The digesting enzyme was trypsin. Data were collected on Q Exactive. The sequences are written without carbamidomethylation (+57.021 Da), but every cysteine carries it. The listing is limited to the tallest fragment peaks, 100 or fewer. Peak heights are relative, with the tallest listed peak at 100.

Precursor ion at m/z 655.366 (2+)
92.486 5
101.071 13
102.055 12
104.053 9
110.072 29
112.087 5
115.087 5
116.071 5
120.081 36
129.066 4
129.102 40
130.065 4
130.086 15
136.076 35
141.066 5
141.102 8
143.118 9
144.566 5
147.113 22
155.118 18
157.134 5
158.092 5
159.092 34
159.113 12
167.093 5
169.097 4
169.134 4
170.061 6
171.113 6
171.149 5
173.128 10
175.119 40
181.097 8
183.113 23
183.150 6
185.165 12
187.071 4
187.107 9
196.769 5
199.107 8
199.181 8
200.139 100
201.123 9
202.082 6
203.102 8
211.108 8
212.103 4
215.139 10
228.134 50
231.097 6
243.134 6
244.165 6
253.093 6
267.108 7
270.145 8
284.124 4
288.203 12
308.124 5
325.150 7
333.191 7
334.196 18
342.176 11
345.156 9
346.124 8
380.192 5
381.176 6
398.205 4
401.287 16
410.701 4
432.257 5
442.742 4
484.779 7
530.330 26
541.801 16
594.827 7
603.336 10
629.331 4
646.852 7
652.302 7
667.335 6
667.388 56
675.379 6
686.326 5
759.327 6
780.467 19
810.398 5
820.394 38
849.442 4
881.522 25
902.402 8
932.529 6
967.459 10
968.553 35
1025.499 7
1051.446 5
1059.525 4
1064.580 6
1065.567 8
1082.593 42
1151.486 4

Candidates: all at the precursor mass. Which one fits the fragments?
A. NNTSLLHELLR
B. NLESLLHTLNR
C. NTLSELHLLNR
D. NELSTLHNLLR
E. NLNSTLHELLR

E

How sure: 99%
Peak labels:
- 200.139: a2
- 667.388: y5
- 228.134: b2
- 1082.593: y9
- 175.119: y1
- 968.553: y8
- 110.072: imm H
- 530.330: y4
- 881.522: y7
- 780.467: y6
- 334.196: y5(2+)
- 541.801: y9(2+)
- 401.287: y3
- 288.203: y2
- 102.055: imm E
- 342.176: b3
- 215.139: int(TL)
- 211.108: b2-NH3
- 1065.567: y9-NH3
- 646.852: precursor-NH3(2+)
- 325.150: b3-NH3
- 484.779: y8(2+)
- 267.108: int(HE)
- 243.134: int(EL)
- 202.082: int(NS)
- 1064.580: y9-H2O
- 112.087: imm R-NH3
- 432.257: y7-H2O(2+)
- 380.192: int(LHE)
- 158.092: y1-NH3